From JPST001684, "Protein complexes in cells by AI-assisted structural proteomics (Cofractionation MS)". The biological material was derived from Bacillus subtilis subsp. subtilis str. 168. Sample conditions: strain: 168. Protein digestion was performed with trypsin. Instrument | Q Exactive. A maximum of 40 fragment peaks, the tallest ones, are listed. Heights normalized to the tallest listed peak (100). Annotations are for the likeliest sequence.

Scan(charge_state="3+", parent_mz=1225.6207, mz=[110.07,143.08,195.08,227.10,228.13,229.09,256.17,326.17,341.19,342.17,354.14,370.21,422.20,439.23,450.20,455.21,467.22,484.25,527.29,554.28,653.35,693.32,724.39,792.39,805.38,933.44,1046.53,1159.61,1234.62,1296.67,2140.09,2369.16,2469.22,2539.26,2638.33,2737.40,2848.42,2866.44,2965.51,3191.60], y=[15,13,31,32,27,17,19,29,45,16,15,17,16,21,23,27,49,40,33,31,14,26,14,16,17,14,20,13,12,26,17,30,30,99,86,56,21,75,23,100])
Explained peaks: no assignments
Call: unidentified